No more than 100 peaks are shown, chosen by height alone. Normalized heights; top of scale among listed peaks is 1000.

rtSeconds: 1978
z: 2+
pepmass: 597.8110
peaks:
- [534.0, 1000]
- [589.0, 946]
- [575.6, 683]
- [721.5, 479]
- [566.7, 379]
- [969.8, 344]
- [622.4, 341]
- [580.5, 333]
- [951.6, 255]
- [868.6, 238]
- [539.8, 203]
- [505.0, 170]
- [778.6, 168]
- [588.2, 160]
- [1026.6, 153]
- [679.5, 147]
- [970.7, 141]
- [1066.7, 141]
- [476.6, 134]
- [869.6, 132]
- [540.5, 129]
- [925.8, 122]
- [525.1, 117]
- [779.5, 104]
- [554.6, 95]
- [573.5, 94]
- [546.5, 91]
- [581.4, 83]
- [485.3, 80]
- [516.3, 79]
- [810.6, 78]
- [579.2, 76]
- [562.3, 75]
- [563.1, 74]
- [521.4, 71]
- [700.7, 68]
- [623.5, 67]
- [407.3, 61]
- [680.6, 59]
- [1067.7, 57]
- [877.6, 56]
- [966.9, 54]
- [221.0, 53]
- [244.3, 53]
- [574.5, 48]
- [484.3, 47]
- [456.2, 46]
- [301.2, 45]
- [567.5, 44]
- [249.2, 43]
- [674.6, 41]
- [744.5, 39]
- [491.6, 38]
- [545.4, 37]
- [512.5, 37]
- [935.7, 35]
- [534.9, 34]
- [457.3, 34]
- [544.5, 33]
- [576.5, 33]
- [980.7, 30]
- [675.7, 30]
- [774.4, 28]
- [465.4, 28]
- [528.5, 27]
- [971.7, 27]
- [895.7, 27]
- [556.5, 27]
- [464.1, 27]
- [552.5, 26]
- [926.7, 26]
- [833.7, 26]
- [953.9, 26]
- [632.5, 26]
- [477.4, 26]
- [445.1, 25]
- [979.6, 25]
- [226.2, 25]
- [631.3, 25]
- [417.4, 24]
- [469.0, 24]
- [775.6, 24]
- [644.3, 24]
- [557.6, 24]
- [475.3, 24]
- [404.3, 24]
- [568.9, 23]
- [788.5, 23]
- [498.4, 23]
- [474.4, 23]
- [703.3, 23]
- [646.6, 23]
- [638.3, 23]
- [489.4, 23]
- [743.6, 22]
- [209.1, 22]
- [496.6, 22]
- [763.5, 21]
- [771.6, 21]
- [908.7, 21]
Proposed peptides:
#1 [Carbamidomethyl]-APTFVTNYPK (moderate)
Precursor neutral mass: 1193.607 Da
Ion assignments: 244.3 is y2; 407.3 is y3; 521.4 is y4; 622.4 is y5; 721.5 is y6; 868.6 is y7; 969.8 is y8; 1066.7 is y9; 534.0 is y9++; 226.2 is b2; 474.4 is b4; 573.5 is b5; 788.5 is b7; 951.6 is b8; 589.0 is p-H2O++; 574.5 is b5 isotope; 623.5 is y5 isotope; 869.6 is y7 isotope; 970.7 is y8 isotope; 1067.7 is y9 isotope

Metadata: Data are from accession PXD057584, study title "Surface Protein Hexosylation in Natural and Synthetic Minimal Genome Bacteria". Species listed for the study: Mycoplasmoides genitalium G37 and Mycoplasma mycoides subsp. capri str. GM12. Peptides were generated by digestion with trypsin. Instrument | LTQ Orbitrap Velos Pro. Fragments were measured at unit resolution, so match them within 0.5 m/z.